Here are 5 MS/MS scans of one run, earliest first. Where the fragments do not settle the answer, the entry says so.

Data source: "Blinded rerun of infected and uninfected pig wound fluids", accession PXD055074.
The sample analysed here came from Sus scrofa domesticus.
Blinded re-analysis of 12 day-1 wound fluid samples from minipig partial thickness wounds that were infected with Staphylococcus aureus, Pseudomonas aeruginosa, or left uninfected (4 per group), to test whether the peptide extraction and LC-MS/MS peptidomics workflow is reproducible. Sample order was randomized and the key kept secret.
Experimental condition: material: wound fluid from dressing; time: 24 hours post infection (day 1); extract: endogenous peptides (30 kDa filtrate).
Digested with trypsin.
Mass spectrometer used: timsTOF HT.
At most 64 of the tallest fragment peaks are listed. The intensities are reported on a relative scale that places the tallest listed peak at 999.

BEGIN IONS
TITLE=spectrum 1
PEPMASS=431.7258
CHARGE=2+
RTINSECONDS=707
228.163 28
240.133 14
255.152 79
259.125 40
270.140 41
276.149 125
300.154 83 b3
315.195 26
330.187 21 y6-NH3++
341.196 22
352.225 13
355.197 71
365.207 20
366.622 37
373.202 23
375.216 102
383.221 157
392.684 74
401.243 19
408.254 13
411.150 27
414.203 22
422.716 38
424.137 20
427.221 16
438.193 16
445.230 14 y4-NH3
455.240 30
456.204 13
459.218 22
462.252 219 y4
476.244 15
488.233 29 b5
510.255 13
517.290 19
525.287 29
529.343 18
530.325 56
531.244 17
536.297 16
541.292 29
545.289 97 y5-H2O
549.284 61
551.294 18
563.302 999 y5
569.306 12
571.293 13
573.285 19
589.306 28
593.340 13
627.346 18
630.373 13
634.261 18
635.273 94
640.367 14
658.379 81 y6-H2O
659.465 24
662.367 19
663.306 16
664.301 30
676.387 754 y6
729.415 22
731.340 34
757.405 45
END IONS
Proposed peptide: GEITSEVK, possible, 45%
Precursor neutral mass: 861.437 Da

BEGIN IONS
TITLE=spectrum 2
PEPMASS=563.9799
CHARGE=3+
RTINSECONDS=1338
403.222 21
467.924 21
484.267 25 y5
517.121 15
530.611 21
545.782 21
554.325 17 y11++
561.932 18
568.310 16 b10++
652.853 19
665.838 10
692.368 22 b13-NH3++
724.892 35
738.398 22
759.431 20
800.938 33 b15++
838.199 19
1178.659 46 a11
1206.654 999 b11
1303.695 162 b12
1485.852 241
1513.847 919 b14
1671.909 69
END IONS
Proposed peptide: REEAPSLRPVAPPISA, probable, 85%
Mods: none; Precursor neutral mass: 1688.918 Da; Cleavage: one end was not made by the enzyme

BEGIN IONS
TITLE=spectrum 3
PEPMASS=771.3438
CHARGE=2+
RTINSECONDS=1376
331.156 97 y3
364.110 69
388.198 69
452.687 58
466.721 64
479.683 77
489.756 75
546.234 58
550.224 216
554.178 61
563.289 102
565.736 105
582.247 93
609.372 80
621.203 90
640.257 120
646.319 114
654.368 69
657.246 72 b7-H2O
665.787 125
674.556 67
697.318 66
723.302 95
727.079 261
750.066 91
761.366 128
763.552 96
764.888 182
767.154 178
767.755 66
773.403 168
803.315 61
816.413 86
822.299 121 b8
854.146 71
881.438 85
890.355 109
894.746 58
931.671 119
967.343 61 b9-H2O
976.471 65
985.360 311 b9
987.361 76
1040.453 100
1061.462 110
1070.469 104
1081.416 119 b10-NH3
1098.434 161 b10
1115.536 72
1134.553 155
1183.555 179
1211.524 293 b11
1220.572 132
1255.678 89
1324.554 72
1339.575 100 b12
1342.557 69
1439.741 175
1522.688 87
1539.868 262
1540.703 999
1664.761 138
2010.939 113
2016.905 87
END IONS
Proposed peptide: NGGETSEM(ox)YLIQPS, likely, 80%
Precursor neutral mass: 1540.673 Da

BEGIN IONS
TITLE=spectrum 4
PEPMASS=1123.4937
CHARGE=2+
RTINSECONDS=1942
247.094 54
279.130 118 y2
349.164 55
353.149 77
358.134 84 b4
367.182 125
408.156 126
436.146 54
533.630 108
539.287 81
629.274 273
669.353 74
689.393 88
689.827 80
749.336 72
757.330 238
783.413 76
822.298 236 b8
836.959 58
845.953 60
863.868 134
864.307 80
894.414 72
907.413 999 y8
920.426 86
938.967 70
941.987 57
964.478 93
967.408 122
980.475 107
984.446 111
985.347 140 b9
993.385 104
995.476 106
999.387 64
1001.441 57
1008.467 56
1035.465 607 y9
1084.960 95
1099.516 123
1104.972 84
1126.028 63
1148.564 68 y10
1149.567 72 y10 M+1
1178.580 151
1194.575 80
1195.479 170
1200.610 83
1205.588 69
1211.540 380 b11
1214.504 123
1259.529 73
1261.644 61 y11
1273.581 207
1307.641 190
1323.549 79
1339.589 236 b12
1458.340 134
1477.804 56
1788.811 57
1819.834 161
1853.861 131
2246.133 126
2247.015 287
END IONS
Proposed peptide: NGGETSEM(ox)YLIQPSDSIEPY, probable, 90%
Mods: oxidation on M8; Precursor neutral mass: 2244.973 Da; Cleavage: one end was not made by the enzyme

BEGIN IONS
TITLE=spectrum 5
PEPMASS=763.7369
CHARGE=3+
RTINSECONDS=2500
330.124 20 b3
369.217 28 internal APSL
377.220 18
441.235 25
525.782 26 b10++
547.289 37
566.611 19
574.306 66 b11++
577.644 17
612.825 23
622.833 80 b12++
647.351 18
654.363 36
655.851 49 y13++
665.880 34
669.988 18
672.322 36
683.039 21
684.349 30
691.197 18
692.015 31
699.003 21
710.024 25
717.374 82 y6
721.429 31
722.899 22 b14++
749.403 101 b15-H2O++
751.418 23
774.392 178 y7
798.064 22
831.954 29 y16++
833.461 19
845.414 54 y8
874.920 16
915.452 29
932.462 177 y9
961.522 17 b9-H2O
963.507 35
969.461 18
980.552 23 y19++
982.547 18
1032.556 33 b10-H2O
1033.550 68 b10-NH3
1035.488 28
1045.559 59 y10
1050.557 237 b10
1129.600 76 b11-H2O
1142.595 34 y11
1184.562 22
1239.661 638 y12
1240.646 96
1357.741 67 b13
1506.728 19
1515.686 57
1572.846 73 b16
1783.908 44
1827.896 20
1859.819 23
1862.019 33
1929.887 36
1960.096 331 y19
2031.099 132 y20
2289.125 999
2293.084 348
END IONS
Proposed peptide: EEAPSLRPVAPPISAGGYQPRP, confident, 99%
Mods: none; Precursor neutral mass: 2288.189 Da; Cleavage: one end was not made by the enzyme